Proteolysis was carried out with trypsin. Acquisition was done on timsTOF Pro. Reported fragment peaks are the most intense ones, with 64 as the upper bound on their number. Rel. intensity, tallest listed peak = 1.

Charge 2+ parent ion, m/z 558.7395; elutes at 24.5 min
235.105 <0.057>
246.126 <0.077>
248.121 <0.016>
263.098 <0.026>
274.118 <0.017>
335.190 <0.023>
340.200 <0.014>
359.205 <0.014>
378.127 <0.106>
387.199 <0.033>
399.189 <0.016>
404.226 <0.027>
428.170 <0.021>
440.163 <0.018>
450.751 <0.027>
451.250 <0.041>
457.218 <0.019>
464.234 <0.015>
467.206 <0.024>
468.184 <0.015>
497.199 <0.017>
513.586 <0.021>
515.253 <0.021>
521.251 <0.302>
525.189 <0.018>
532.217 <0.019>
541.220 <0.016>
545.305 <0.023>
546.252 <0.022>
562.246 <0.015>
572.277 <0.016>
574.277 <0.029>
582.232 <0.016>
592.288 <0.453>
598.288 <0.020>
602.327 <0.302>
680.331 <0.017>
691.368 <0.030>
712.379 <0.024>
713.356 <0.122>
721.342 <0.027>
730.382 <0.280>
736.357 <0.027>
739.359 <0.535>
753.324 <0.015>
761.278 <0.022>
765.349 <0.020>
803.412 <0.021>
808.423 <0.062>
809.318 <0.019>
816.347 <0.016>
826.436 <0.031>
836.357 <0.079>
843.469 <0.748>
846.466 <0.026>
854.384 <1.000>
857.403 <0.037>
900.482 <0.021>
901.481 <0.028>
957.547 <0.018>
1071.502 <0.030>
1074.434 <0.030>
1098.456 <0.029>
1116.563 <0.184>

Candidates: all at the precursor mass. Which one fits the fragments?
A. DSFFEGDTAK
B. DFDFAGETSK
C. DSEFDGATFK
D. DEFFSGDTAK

Answer: B
Match counts for b and y ions: 2 for A, 9 for B, 0 for C and 1 for D.

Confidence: 0.99
Fragment matches: 335.190 = y3, 464.234 = y4, 521.251 = y5, 592.288 = y6, 739.359 = y7, 854.384 = y8, 263.098 = b2, 378.127 = b3, 525.189 = b4, 574.277 = y6-18, 721.342 = y7-18, 836.357 = y8-18, 235.105 = a2, 497.199 = a4